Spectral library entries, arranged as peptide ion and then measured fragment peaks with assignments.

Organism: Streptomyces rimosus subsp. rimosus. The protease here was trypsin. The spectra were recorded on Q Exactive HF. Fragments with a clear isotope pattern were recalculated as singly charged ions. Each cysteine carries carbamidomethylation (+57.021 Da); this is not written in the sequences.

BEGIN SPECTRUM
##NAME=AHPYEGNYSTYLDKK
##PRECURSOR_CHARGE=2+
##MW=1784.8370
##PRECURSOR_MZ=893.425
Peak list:
129.103=0.09 <y1-H2O>
136.075=0.03 <immonium Y>
136.086=0.05
147.113=0.03 <y1>
164.082=0.02
166.062=0.10
175.119=0.03
181.109=0.19 <a2>
192.077=0.25
209.104=0.71 <b2>
233.129=0.10 <int. PY-CO>
244.129=0.03 <int. DK>
261.125=0.07 <int. PY>
263.114=0.03
275.209=0.10 <y2>
306.156=0.02 <b3>
344.197=0.02
390.167=0.05 <int. PYE>
390.236=0.02 <y3>
503.324=0.02 <y4>
666.384=0.02 <y5>
724.298=0.03 <int. PYEGNY>
725.327=0.02
767.434=0.03 <y6>
848.910=0.02 <y14-H2O++>
854.466=0.06 <y7>
875.412=0.08
1008.502=0.02
1017.530=0.03 <y8>
1170.542=0.03
1188.591=0.09 <y10>
1303.558=0.12
1317.638=0.11 <y11>
1431.639=0.04
1480.693=0.06 <y12>
1559.745=0.06 <y13-H2O>
1577.751=1.00 <y13>
1680.926=0.03
1714.820=0.03 <y14>
1786.876=0.17
END SPECTRUM
Est. probability: 99%

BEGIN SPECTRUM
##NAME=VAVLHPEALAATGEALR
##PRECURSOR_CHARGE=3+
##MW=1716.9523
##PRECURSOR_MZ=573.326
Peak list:
120.081=0.50
129.103=0.33
130.066=0.27
130.087=0.18
136.076=0.29
143.119=0.22 <a2>
147.113=0.25
158.093=0.23 <y1-NH3>
159.092=0.68
171.113=0.30 <b2>
175.120=1.00 <y1>
185.165=0.15
187.145=0.16
195.089=0.52
201.124=0.20
229.118=0.22
233.132=0.17
255.174=0.29
274.188=0.33
308.173=0.17
359.171=0.38
361.222=0.16
520.328=0.23 <b5>
545.307=0.60 <y5>
556.327=0.28
557.310=0.31
589.336=0.19
615.364=0.15
646.356=0.48 <y6>
671.355=0.19
704.360=0.27
717.392=0.36 <y7>
788.437=0.28 <y8>
817.459=0.26 <b8>
818.445=0.15
860.451=0.71
930.544=0.29 <b9>
961.496=0.37
1001.592=0.18 <b10>
1198.651=0.38 <y12>
END SPECTRUM
Est. probability: 99%

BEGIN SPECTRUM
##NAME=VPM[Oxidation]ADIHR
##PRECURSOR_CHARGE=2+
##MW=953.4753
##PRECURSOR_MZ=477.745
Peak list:
70.066=0.73 <immonium P>
72.082=0.32 <immonium V>
84.045=0.05
84.082=0.05
86.097=0.54 <immonium L/I>
110.072=0.11 <immonium H>
129.103=0.11
147.113=0.05
153.103=0.08
157.134=0.06
169.134=0.11 <a2>
175.119=0.33 <y1>
181.097=0.09
185.129=0.09
185.165=0.24
197.129=0.06 <b2>
213.160=0.07
218.151=0.05
244.166=0.07
245.096=0.10 <int. PM[Oxidation]>
272.173=0.05
283.141=0.08
312.179=0.05 <y2>
425.262=0.14 <y3>
431.160=0.04 <int. PM[Oxidation]AD>
461.251=0.07
526.300=0.16
540.290=0.07 <y4>
554.305=0.11
611.328=0.38 <y5>
694.364=0.27 <y6-CH4SO>
698.375=0.15
723.364=0.05
741.392=0.11
758.364=0.22 <y6>
769.398=0.07
791.417=0.57 <y7-CH4SO>
837.399=0.05 <y7-H2O>
840.444=0.05
855.416=1.00 <y7>
END SPECTRUM
Est. probability: 99%

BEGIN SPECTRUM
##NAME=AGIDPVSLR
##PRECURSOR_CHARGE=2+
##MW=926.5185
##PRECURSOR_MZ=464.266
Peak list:
110.072=0.09
120.081=0.17
129.066=0.05 <b2>
129.103=0.11
130.087=0.06
136.076=0.07
141.103=0.05
143.119=0.07
147.113=0.09
157.098=0.11
175.120=0.29 <y1>
183.113=0.15 <int. SL-H2O>
185.093=0.09
197.129=0.05 <int. PV>
199.181=0.06
201.124=0.12 <int. SL>
229.120=0.06 <int. ID>
240.135=0.05
242.151=0.06 <b3>
282.182=0.10
286.142=0.05 <int. GID>
357.178=0.06 <b4>
375.237=0.07 <y3>
385.218=0.05
387.200=0.20
447.235=0.06
474.305=0.06 <y4>
498.304=0.09
553.324=0.08
571.358=1.00 <y5>
585.364=0.07
617.379=0.08
645.374=0.05
672.430=0.08
686.385=0.30 <y6>
743.469=0.13
760.403=0.06
840.520=0.15
891.519=0.10
950.568=0.05
END SPECTRUM
Est. probability: 99%